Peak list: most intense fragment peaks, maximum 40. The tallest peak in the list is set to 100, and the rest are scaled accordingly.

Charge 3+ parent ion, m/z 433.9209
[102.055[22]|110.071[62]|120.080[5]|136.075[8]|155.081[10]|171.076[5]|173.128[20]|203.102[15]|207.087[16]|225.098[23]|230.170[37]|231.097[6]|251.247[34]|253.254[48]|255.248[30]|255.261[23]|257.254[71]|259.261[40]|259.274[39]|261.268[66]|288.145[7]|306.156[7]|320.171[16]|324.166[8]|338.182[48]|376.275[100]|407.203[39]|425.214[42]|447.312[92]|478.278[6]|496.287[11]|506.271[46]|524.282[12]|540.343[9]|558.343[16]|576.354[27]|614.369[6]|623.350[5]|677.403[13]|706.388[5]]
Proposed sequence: SIHSVVTEAK(tmt)
Probability correct: 0.98
Close rivals: -
Chemical formula: C54[13C]4H99N14[15N]O18; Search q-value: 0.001; Protein: aspartate transaminase (MGAL_10B042773, A0A8B6GLQ5); Protein positions: 398-407
Fragment annotation: 102.055 = immonium E | 110.071 = immonium H | 173.128 = a2+ | 203.102 = internal TE-CO | 207.087 = internal HS-H2O | 225.098 = internal HS | 230.170 = cleaved tag | 231.097 = internal TE | 306.156 = internal HSV-H2O | 320.171 = b3-H2O+ | 324.166 = internal HSV | 338.182 = b3+ | 376.275 = y1+ | 407.203 = b4-H2O+ | 425.214 = b4+ | 447.312 = y2+ | 496.287 = a5+ | 506.271 = b5-H2O+ | 524.282 = b5+ | 558.343 = y3-H2O+ | 576.354 = y3+ | 623.350 = b6+ | 677.403 = y4+ | 706.388 = b7-H2O+

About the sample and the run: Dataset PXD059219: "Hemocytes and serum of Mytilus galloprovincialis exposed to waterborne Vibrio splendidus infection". The origin of the sample is Mytilus galloprovincialis. Conditions of this sample: run type: fraction series; material: hemocytes; tmt mix: 5 control and 5 Vibrio splendidus infected pools; fraction: high pH fraction 3. The protease here was trypsin. The data come from LTQ Orbitrap Elite.